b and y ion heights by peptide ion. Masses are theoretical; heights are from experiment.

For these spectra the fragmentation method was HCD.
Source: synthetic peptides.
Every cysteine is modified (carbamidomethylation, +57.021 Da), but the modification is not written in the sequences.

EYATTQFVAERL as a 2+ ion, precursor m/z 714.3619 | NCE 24
BEGIN PEAKS
132.102	1 "y1+"
288.203	27 "y2+"
293.113	48 "b2+"
364.150	25 "b3+"
417.246	26 "y3+"
431.743	5 "y7++"
465.198	13 "b4+"
482.267	8 "y8++"
488.283	100 "y4+"
532.790	7 "y9++"
566.246	4 "b5+"
568.309	10 "y10++"
587.351	59 "y5+"
648.815	8 "b11++"
649.841	5 "y11++"
694.304	7 "b6+"
734.420	90 "y6+"
841.373	6 "b7+"
862.478	69 "y7+"
940.441	6 "b8+"
963.526	73 "y8+"
1011.478	2 "b9+"
1064.573	62 "y9+"
1135.611	59 "y10+"
1140.521	1 "b10+"
1298.674	1 "y11+"
END PEAKS

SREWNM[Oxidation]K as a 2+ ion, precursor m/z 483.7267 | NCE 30
BEGIN PEAKS
147.113	47 "y1+"
244.140	10 "b2+"
294.148	20 "y2+"
337.156	21 "b5++"
373.183	23 "b3+"
408.191	6 "y3+"
410.674	13 "b6++"
559.262	24 "b4+"
594.270	8 "y4+"
673.305	100 "b5+"
723.313	12 "y5+"
820.341	31 "b6+"
END PEAKS

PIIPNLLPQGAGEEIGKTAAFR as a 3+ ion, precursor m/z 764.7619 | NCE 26
BEGIN PEAKS
175.119	1 "y1+"
211.144	53 "b2+"
322.187	1 "y2+"
324.228	31 "b3+"
375.716	1 "y7++"
393.224	1 "y3+"
421.281	1 "b4+"
432.259	1 "y8++"
464.262	1 "y4+"
496.780	1 "y9++"
535.324	1 "b5+"
561.301	1 "y10++"
565.309	2 "y5+"
589.812	1 "y11++"
625.330	1 "y12++"
648.408	3 "b6+"
653.841	1 "y13++"
693.404	1 "y6+"
717.870	1 "y14++"
750.426	4 "y7+"
761.492	5 "b7+"
766.397	35 "y15++"
822.939	10 "y16++"
863.510	2 "y8+"
879.481	3 "y17++"
936.502	3 "y18++"
985.029	100 "y19++"
986.049	36 "b20++"
992.552	1 "y9+"
1041.571	9 "y20++"
1098.113	1 "y21++"
1114.662	1 "b11+"
1121.595	1 "y10+"
1178.616	2 "y11+"
1249.654	1 "y12+"
1306.675	2 "y13+"
1429.769	1 "b14+"
1434.734	1 "y14+"
1531.786	8 "y15+"
1644.870	1 "y16+"
END PEAKS

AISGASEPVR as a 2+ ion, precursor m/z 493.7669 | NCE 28
BEGIN PEAKS
175.119	13 "y1+"
185.128	31 "b2+"
272.160	30 "b3+"
329.182	20 "b4+"
371.240	9 "y3+"
400.219	6 "b5+"
401.706	9 "y8++"
458.248	6 "y9++"
487.251	6 "b6+"
587.315	29 "y5+"
616.294	7 "b7+"
658.352	12 "y6+"
715.373	26 "y7+"
802.405	100 "y8+"
END PEAKS

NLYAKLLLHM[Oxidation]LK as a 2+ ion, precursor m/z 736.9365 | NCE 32
BEGIN PEAKS
147.113	62 "y1+"
228.134	100 "b2+"
260.197	54 "y2+"
391.198	90 "b3+"
407.232	30 "y3+"
462.235	27 "b4+"
506.323	12 "y8++"
544.291	44 "y4+"
607.342	12 "b10++"
623.373	28 "y10++"
657.375	14 "y5+"
703.414	34 "b6+"
770.459	53 "y6+"
883.543	53 "y7+"
929.582	11 "b8+"
1011.638	28 "y8+"
1066.641	11 "b9+"
1082.675	27 "y9+"
1245.739	35 "y10+"
END PEAKS

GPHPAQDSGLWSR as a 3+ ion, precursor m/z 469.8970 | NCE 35
BEGIN PEAKS
155.081	4 "b2+"
175.119	21 "y1+"
224.619	3 "y3++"
230.619	4 "b5++"
262.151	26 "y2+"
281.161	3 "y4++"
292.140	21 "b3+"
294.648	5 "b6++"
352.162	3 "b7++"
353.188	1 "y6++"
389.193	2 "b4+"
395.678	2 "b8++"
424.188	1 "b9++"
448.230	100 "y3+"
460.230	11 "b5+"
561.314	16 "y4+"
588.289	8 "b6+"
618.336	41 "y5+"
703.316	8 "b7+"
705.368	12 "y6+"
790.348	2 "b8+"
820.395	10 "y7+"
847.369	17 "b9+"
960.453	3 "b10+"
END PEAKS

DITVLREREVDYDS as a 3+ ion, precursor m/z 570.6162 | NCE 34
BEGIN PEAKS
106.050	38 "y1+"
221.077	10 "y2+"
229.118	11 "b2+"
330.166	5 "b3+"
414.235	2 "b7++"
429.234	1 "b4+"
556.807	5 "b9++"
606.341	14 "b10++"
641.307	3 "y10++"
663.854	100 "b11++"
690.841	5 "y11++"
741.365	61 "y12++"
745.386	21 "b12++"
802.899	69 "b13++"
END PEAKS

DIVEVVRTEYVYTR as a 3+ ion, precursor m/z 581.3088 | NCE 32
BEGIN PEAKS
175.119	5 "y1+"
229.118	30 "b2+"
276.167	1 "y2+"
328.187	6 "b3+"
439.230	4 "y3+"
457.229	2 "b4+"
538.298	2 "y4+"
544.280	4 "y8++"
556.298	1 "b5+"
593.814	12 "y9++"
643.349	32 "y10++"
701.362	5 "y5+"
707.870	68 "y11++"
757.404	100 "y12++"
830.404	1 "y6+"
931.452	3 "y7+"
1041.557	1 "b9+"
END PEAKS

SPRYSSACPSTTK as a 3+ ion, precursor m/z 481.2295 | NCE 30
BEGIN PEAKS
147.113	8 "y1+"
185.092	9 "b2+"
248.160	4 "y2+"
267.150	16 "y5++"
347.165	6 "y6++"
349.208	3 "y3+"
375.182	3 "b7++"
436.240	13 "y4+"
504.257	6 "b4+"
533.293	100 "y5+"
591.289	4 "b5+"
678.321	21 "b6+"
693.324	16 "y6+"
749.358	63 "b7+"
764.361	7 "y7+"
909.388	4 "b8+"
END PEAKS

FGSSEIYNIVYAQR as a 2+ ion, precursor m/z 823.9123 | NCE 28
BEGIN PEAKS
175.119	9 "y1+"
205.097	9 "b2+"
292.129	7 "b3+"
303.178	10 "y2+"
374.215	26 "y3+"
379.161	3 "b4+"
508.204	18 "b5+"
537.278	49 "y4+"
621.288	11 "b6+"
636.346	57 "y5+"
721.867	1 "y12++"
749.430	25 "y6+"
784.351	5 "b7+"
863.473	50 "y7+"
898.394	4 "b8+"
1011.478	9 "b9+"
1026.537	100 "y8+"
1110.547	4 "b10+"
1139.621	34 "y9+"
1268.663	11 "y10+"
1273.610	1 "b11+"
1355.695	6 "y11+"
1442.727	2 "y12+"
1499.749	1 "y13+"
END PEAKS

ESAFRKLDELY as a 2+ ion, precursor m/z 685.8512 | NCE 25
BEGIN PEAKS
182.081	50 "y1+"
217.082	8 "b2+"
288.119	8 "b3+"
295.165	26 "y2+"
474.251	21 "b8++"
538.772	30 "b9++"
577.814	12 "y9++"
595.314	100 "b10++"
621.330	24 "y10++"
832.468	15 "b7+"
936.515	7 "y7+"
947.495	24 "b8+"
1076.537	33 "b9+"
1083.583	7 "y8+"
END PEAKS

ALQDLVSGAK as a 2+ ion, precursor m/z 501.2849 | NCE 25
BEGIN PEAKS
147.113	3 "y1+"
185.128	47 "b2+"
218.150	1 "y2+"
275.171	6 "y3+"
287.682	1 "y6++"
313.187	11 "b3+"
362.203	24 "y4+"
409.224	50 "y8++"
428.214	6 "b4+"
461.272	17 "y5+"
465.766	18 "y9++"
541.298	4 "b5+"
574.356	13 "y6+"
640.366	2 "b6+"
689.383	66 "y7+"
727.398	1 "b7+"
784.420	1 "b8+"
817.441	100 "y8+"
855.457	1 "b9+"
930.525	1 "y9+"
END PEAKS